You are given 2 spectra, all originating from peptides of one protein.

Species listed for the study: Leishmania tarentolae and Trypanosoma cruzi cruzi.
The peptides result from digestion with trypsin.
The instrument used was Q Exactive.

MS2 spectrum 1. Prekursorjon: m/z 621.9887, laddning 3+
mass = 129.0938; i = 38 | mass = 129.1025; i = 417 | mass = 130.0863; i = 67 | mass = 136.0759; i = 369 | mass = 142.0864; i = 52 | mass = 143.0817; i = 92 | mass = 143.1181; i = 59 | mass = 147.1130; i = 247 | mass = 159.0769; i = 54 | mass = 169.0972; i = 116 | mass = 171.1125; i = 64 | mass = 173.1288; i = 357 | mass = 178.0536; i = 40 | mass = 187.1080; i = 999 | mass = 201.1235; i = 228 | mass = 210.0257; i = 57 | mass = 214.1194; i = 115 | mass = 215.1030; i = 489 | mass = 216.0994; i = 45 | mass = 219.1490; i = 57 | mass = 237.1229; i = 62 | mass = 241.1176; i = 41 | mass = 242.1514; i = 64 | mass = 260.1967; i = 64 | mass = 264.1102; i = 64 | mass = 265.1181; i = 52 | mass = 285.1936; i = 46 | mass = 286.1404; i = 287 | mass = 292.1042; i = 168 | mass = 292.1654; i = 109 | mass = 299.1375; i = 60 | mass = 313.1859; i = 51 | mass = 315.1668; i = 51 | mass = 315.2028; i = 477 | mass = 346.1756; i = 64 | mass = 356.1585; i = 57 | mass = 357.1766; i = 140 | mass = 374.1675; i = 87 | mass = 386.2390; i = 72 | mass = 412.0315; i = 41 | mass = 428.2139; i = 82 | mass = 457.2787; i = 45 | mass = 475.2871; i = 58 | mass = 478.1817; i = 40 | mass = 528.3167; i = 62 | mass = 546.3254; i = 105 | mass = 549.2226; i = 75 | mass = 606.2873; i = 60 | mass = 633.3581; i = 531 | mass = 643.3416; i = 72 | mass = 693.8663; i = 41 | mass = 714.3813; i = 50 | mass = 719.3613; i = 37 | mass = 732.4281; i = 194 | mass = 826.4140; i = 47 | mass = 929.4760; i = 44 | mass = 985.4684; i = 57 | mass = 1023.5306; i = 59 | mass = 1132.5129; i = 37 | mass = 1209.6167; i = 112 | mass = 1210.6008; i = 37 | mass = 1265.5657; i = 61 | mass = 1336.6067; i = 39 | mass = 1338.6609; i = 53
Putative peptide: VTYYKGEGSFVSANTIK 0.99
Fragment ions:
y1 147.1130
y2 260.1967
y4 475.2871
y5 546.3254
y6 633.3581
y7 732.4281
y12 1209.6167
b2 201.1235
b9 985.4684
y1-18 129.1025
y1-17 130.0863
y4-18 457.2787
y5-18 528.3167
b3-18 346.1756
a2 173.1288
int KGE 315.1668
int SANT 374.1675
immonium Y 136.0759

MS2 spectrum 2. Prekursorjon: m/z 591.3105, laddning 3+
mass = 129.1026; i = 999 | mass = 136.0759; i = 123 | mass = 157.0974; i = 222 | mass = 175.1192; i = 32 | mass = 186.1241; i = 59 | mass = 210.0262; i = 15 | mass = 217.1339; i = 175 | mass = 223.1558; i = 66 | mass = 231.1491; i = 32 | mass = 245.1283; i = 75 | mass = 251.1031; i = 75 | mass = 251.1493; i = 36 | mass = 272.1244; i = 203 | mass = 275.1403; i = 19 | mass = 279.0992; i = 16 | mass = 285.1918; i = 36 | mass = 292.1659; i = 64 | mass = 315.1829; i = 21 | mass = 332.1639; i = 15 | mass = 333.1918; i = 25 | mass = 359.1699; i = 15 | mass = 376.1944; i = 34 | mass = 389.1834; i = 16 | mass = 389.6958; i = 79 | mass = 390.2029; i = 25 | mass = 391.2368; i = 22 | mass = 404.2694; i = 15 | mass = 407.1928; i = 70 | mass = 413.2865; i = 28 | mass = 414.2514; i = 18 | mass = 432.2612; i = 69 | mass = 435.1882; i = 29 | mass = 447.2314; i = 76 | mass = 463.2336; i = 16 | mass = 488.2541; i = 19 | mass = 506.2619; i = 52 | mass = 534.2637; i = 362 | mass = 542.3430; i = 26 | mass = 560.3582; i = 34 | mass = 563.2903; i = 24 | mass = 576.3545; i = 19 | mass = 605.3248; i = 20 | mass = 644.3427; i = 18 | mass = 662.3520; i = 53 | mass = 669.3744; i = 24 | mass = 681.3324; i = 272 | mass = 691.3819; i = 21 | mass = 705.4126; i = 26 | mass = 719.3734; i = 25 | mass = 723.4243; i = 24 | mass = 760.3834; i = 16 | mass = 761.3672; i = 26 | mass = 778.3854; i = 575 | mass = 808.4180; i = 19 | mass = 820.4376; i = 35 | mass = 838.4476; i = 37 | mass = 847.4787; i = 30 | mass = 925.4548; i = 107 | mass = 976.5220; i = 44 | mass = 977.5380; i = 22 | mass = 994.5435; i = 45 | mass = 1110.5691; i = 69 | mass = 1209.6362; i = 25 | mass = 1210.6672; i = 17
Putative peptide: GVDYKVGKFPFSANSR 0.99
Fragment ions:
y1 175.1192
y3 376.1944
y4 447.2314
y5 534.2637
y6 681.3324
y7 778.3854
y7^2 389.6958
y8 925.4548
y8^2 463.2336
y10 1110.5691
y11 1209.6362
y11^2 605.3248
y12^2 669.3744
y14^2 808.4180
b2 157.0974
b3 272.1244
b4 435.1882
b6 662.3520
b7 719.3734
b9 994.5435
y2-17 245.1283
y3-17 359.1699
y6-18^2 332.1639
b6-18 644.3427
b9-18 976.5220
a2 129.1026
a4 407.1928
a7 691.3819
int GK 186.1241
int DY-28 251.1031
int DY 279.0992
int KVG 285.1918
int YK 292.1659
int GKF 333.1918
int YKV 391.2368
int KVGK 413.2865
int VGKF 432.2612
int VDYK 506.2619
immonium Y 136.0759

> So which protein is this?
Dihydrolipoyl dehydrogenase (LtaPh_3235200, A0A640KRD1, Leishmania tarentolae).

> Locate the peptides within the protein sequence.
VTYYKGEGSFVSANTIK (117-133), GVDYKVGKFPFSANSR (381-396).

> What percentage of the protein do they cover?
The covered part amounts to 33 of 476 residues (7%).